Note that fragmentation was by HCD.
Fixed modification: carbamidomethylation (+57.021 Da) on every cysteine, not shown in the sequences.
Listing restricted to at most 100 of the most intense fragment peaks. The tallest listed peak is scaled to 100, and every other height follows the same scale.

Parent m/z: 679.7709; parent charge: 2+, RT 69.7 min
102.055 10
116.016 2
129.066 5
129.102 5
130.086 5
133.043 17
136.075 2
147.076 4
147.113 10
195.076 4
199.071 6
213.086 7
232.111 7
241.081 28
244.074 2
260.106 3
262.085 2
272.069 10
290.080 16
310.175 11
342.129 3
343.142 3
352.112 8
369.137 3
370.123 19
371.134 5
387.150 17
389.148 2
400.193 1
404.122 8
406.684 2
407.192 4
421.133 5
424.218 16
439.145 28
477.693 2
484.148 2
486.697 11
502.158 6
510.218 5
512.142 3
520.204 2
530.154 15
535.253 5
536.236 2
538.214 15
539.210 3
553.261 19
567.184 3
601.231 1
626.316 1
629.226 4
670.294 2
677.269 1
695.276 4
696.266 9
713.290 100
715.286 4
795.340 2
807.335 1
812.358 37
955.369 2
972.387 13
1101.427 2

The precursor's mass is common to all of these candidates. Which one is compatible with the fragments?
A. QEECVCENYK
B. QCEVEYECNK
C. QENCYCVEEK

A, namely QEECVCENYK. Count of matched b and y ions: 11 for A, 2 for B and 2 for C.

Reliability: 0.99
Peaks accounted for: [(102.055, "immonium E"), (129.102, "y1-H2O"), (130.086, "y1-NH3"), (133.043, "immonium C(cam)"), (136.075, "immonium Y"), (147.113, "y1"), (232.111, "CV-CO internal"), (241.081, "b2-NH3"), (260.106, "CV internal"), (262.085, "EC-CO internal"), (272.069, "EC-H2O internal"), (290.080, "EC internal"), (310.175, "y2"), (369.137, "b3-H2O"), (370.123, "b3-NH3"), (387.150, "b3"), (389.148, "ECV internal"), (404.122, "CEN internal"), (406.684, "y6 2+"), (407.192, "y3-NH3"), (424.218, "y3"), (477.693, "y7-H2O 2+"), (486.697, "y7 2+"), (530.154, "b4-NH3"), (535.253, "y4-H2O"), (536.236, "y4-NH3"), (553.261, "y4"), (567.184, "CENY internal"), (629.226, "b5-NH3"), (695.276, "y5-H2O"), (696.266, "y5-NH3"), (713.290, "y5"), (812.358, "y6"), (955.369, "y7-NH3"), (972.387, "y7"), (1101.427, "y8")]